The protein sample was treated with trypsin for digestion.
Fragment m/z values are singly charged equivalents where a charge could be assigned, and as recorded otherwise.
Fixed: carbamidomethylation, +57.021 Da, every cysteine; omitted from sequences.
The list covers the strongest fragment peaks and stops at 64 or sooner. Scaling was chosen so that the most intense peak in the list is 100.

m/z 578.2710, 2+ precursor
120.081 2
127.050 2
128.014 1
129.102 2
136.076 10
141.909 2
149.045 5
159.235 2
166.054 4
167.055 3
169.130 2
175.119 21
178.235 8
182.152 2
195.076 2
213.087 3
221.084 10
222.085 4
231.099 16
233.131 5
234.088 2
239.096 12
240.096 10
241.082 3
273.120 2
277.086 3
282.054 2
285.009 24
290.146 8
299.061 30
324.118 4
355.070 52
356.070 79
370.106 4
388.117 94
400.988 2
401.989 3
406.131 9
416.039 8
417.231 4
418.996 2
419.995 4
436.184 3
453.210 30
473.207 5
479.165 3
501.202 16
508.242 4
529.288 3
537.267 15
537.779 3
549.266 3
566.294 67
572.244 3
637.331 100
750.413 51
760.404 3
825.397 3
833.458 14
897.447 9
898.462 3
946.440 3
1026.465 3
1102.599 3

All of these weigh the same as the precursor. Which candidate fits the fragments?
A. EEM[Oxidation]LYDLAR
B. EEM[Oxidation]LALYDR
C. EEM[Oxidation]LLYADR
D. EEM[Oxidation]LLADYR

B, i.e. EEM[Oxidation]LALYDR.

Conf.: 99%
Labelled peaks: 175.119 y1, 290.146 y2, 453.210 y3, 566.294 y4, 637.331 y5, 750.413 y6, 897.447 y7, 406.131 b3, 273.120 y2-NH3, 436.184 y3-NH3, 549.266 y4-NH3, 833.458 y7-CH4SO, 241.082 b2-H2O, 388.117 b3-H2O, 501.202 b4-H2O, 572.244 b5-H2O, 231.099 a2, 277.086 internal-EM[Oxidation], 136.076 imm(Y)